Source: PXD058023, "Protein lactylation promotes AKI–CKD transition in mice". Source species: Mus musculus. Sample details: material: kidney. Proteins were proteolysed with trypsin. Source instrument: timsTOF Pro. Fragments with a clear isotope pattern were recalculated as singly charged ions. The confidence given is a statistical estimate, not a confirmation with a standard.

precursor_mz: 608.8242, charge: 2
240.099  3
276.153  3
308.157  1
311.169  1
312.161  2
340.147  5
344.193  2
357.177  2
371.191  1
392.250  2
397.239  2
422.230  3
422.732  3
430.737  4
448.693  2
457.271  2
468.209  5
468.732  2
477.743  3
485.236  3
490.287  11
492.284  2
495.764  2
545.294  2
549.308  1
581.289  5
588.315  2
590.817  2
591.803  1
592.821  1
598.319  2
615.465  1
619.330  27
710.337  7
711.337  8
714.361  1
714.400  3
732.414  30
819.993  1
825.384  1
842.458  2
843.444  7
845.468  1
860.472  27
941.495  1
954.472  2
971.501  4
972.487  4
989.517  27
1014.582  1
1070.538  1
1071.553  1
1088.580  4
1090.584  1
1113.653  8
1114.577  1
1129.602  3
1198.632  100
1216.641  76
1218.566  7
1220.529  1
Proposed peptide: QVEQLEK[hydroxyisobutyryl]EK (confidence 90%)
Chemical formula: C52H89N13O20
Calculated mass: 1215.6347 Da
Error: -0.7 ppm
Explained intensity: 60%
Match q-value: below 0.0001
Source protein: Eukaryotic translation initiation factor 3 subunit A (Eif3a, P23116)
Protein's organism: Mus musculus
Explained peaks: 276.153 y2, 340.147 b3-NH3, 357.177 b3, 371.191 EQL internal, 422.230 y6-NH3^2, 430.737 y6^2, 468.209 b4-NH3, 485.236 b4, 490.287 y3, 581.289 b5-NH3, 598.319 b5, 619.330 y4, 710.337 b6-NH3, 714.400 y5-H2O, 732.414 y5, 842.458 y6-H2O, 843.444 y6-NH3, 860.472 y6, 941.495 b7, 971.501 y7-H2O, 972.487 y7-NH3, 989.517 y7, 1070.538 b8, 1071.553 y8-NH3, 1088.580 y8, 1216.641 parent